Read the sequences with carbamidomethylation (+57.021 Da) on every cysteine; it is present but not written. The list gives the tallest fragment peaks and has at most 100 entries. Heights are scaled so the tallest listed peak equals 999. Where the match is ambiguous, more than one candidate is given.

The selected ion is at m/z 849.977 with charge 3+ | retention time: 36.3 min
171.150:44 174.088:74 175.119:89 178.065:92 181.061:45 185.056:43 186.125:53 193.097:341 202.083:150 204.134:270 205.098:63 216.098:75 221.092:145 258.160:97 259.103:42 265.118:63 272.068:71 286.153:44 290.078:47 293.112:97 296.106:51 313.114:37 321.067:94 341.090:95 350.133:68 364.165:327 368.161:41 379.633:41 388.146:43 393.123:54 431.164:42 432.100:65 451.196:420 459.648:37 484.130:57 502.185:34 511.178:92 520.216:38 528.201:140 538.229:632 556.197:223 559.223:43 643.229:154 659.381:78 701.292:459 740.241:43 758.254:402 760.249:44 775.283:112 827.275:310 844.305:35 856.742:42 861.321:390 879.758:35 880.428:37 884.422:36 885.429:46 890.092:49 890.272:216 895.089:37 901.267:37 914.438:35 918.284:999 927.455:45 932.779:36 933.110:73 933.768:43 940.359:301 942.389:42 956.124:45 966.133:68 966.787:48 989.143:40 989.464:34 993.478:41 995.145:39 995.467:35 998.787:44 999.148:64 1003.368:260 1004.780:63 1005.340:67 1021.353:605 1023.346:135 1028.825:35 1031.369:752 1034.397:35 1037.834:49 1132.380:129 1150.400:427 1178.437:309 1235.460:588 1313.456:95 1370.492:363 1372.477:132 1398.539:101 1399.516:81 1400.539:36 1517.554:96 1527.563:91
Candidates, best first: no reliable match
Neutral mass: 2546.909 Da

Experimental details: Sample source (organism): Mustela nigripes. The enzyme used for digestion was trypsin.